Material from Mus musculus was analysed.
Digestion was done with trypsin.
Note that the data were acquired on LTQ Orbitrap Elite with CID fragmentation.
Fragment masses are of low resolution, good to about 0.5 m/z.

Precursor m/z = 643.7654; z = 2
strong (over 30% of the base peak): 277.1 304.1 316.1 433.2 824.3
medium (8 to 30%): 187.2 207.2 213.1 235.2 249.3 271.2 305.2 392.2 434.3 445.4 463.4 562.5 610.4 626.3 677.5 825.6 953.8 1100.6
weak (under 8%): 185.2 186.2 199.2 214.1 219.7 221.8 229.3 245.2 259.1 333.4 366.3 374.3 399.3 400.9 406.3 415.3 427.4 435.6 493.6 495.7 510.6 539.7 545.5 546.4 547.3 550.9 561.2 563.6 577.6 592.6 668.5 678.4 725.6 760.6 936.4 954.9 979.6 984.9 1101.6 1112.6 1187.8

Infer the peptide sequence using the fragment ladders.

From precursor m/z 643.7654 and charge 2+, the neutral mass comes to 1285.516 Da.

y fragments, read from the C-terminus, starting with one water and one proton (19.018):
y2 304.1: +285.1 = tentatively E + R, or V + W, order unknown
y3 433.2: +129.1 = E
y4 562.5: +129.3 = E
y5 677.5: +115.0 = D
y6 824.3: +146.8 = maybe F, or M(+15.99)
y7 953.8: +129.5 = E
y8 1100.6: +146.8 = F
y9 1187.8: +87.2 = S
Last y ion to whole peptide (MH+): 98.7 = V

b ladder (N-terminus first), start = proton (1.007):
b 187.2: +186.2 = tentatively W, or A + D, or E + G, or S + V, order unknown
b 463.4: +276.2 = tentatively E + F, or E + M(+15.99), or L/I + Y, order unknown
b 610.4: +147.0 = maybe F, or M(+15.99)
b 725.6: +115.2 = D
b 1112.6: +387.0 = an unread stretch
From the last b ion to the whole peptide (MH+ - H2O): 155.9 = R

b 1112.6 plus y 304.1 differs from the neutral mass plus two protons by 129.2 = E

These singly charged ions give only part of the sequence: VSFE(147.0 Da)DEEER.

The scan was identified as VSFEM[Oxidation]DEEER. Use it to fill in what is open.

- M[Oxidation]: calculated 147.035, observed 147.0
Calculated mass 1285.513 Da; observed 1285.516 Da.

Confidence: 0.99
What each peak is: 824.3 = y6 | 304.1 = y2 | 433.2 = y3 | 316.1 = b3-H2O | 1100.6 = y8 | 953.8 = y7 | 463.4 = b4 | 677.5 = y5 | 562.5 = y4 | 187.2 = b2 | 610.4 = b5 | 445.4 = b4-H2O | 434.3 = y3 13C | 954.9 = y7 13C | 550.9 = y8^2+ | 1101.6 = y8 13C | 725.6 = b6 | 592.6 = b5-H2O | 678.4 = y5 13C | 563.6 = y4 13C | 1187.8 = y9 | 1112.6 = b9 | 545.5 = y4-NH3 | 415.3 = y3-H2O